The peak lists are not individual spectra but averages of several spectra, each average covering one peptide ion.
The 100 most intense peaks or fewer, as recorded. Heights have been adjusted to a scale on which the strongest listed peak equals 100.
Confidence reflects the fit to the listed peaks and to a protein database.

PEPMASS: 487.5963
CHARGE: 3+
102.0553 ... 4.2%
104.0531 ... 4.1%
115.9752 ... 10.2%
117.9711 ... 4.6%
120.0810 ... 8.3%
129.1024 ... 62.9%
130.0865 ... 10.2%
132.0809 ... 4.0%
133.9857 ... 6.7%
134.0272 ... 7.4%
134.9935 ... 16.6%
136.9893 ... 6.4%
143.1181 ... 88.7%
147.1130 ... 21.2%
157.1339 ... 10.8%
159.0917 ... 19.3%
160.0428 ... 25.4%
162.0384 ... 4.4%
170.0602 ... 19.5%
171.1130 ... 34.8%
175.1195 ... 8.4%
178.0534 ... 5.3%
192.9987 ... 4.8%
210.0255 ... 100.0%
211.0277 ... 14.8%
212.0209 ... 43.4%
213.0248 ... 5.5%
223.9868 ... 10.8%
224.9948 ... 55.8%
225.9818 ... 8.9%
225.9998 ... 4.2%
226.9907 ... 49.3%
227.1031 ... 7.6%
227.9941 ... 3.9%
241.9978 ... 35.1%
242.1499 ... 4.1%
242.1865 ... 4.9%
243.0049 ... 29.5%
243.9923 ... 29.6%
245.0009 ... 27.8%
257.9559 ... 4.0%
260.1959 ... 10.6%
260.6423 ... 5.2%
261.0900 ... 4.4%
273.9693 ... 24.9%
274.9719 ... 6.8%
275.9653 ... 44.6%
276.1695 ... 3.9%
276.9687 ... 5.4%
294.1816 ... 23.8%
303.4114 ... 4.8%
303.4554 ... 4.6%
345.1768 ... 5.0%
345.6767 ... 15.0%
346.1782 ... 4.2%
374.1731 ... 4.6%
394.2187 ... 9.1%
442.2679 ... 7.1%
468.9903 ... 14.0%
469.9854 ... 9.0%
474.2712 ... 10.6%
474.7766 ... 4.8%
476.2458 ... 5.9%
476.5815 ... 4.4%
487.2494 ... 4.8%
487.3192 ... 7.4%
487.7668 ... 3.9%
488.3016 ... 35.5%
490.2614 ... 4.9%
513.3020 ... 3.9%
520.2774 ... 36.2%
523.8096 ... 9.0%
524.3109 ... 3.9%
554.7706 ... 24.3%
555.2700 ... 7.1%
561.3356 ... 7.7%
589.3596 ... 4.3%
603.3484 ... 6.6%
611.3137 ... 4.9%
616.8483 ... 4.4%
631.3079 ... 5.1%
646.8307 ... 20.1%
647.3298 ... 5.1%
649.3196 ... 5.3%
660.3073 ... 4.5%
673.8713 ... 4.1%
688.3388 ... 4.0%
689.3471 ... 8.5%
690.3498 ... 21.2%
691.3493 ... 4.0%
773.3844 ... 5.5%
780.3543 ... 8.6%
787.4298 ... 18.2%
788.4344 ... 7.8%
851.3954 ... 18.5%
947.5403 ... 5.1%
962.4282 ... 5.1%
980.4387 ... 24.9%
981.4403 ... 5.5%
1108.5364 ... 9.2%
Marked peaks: 147.1130 y1+ +K, 260.1959 y2+ +I, 589.3596 y5+ +DIT, 947.5403 y8+ +TEK, 474.2712 y8++, 523.8096 y9++ +V, 616.8483 y10++ +W, 673.8713 y12++ +GG, 129.1024 y1-H2O+, 130.0865 y1-NH3+, 242.1865 y2-H2O+, 649.3196 b12-NH3++, 102.0553 E immonium, 159.0917 W immonium, 474.7766 y8++ isotope, 524.3109 y9++ isotope
Possible identities:
1. NGGWVTEKDITIK	0.90
Theoretical neutral mass: 1459.7671 Da
Matched intensity: 13%
Backbone bonds with an ion: 7 of 12

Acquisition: The sample was sourced from Escherichia coli. Which fragmentation method? HCD.